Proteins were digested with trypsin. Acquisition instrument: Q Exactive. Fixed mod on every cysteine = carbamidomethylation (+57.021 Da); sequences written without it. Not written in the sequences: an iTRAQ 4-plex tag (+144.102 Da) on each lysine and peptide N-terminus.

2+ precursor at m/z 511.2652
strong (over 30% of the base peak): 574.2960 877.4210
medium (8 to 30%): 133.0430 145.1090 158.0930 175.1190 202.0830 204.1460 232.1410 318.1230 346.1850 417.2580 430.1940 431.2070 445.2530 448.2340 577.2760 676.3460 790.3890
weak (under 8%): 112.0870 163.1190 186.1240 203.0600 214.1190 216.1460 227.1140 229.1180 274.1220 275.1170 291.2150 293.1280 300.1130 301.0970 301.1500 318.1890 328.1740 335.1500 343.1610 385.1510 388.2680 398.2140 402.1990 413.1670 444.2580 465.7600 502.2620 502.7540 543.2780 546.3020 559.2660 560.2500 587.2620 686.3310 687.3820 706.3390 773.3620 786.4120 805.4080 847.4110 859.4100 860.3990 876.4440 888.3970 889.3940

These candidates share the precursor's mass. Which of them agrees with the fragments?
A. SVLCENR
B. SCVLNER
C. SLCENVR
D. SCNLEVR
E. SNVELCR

Answer: E
The b and y ions that match come to 4 for A, 4 for B, 4 for C, 4 for D and 12 for E.

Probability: 99%
Peak labels: Imm-R-NH3 at 112.0870; Imm-C(cam) at 133.0430; cleaved tag at 145.1090; y1-NH3 at 158.0930; y1 at 175.1190; internal NV-CO at 186.1240; a1 at 204.1460; internal NV at 214.1190; internal VE at 229.1180; b1 at 232.1410; internal LC at 274.1220; y2-NH3 at 318.1230; a2 at 318.1890; b2-H2O at 328.1740; y2 at 335.1500; internal NVE at 343.1610; b2 at 346.1850; a3 at 417.2580; y3-NH3 at 431.2070; b3 at 445.2530; y3 at 448.2340; precursor-H2O 2+ at 502.2620; precursor-NH3 2+ at 502.7540; a4 at 546.3020; y4-H2O at 559.2660; y4-NH3 at 560.2500; b4 at 574.2960; y4 at 577.2760; y5 at 676.3460; b5 at 687.3820; y6-NH3 at 773.3620; y6 at 790.3890; b6 at 847.4110